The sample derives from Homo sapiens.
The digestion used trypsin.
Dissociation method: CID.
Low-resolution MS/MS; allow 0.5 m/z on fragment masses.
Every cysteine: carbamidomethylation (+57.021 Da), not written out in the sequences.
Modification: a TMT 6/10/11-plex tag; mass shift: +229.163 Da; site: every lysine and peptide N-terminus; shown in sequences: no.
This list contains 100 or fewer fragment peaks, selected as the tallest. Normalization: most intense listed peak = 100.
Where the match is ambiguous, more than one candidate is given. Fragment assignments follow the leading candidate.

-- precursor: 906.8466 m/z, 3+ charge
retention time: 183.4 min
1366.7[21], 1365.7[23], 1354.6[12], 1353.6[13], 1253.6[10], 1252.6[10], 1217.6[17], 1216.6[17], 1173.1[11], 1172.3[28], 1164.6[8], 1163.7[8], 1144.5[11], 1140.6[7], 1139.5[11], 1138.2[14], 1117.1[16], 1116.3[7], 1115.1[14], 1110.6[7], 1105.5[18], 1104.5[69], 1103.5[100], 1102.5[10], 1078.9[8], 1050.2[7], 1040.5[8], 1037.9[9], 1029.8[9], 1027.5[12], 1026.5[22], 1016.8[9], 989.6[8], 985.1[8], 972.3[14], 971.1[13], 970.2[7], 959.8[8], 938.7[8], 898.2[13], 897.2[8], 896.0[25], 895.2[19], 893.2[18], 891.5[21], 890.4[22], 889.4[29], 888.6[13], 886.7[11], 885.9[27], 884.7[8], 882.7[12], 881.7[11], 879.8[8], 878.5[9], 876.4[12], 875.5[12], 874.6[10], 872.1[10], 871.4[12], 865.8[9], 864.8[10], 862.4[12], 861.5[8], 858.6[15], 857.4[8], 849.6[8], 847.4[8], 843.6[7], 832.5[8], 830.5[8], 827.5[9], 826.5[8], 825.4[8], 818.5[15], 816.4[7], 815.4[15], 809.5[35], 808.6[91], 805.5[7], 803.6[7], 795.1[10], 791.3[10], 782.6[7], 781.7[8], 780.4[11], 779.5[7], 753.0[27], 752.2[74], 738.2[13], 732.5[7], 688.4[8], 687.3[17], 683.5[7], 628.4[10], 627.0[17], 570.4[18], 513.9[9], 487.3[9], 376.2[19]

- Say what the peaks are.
  - y1 +K, 376.2
- y4 +CED, 780.4
- y7 +PLL, 1103.5
- y8 +L, 1216.6
- y9 +H, 1353.6
- y12^2 +IIL, 847.4
- y15^2 +PLE, 1016.8
- y17^2 +AE, 1117.1
- b3 +AAD, 487.3
- b5 +AE, 687.3
- b8 +PLE, 1026.5
- b9 +I, 1139.5
- b10 +I, 1252.6
- b10^2, 627.0
- b11 +L, 1365.7
- b11^2, 683.5
- b12^2 +H, 752.2
- b13^2 +L, 808.6
- b14^2 +P, 857.4
- b16^2 +LL, 970.2
- b17^2 +C, 1050.2
- b19^2 +ED, 1172.3
- y6-NH3, 989.6
- b5 M+1, 688.4
- b8 M+1, 1027.5
- y7 M+1, 1104.5
- b9 M+1, 1140.6
- y9 M+1, 1354.6
- b11 M+1, 1366.7

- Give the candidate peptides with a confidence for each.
  AADAEPLEIILHLPLLCEDK
Confidence: 99%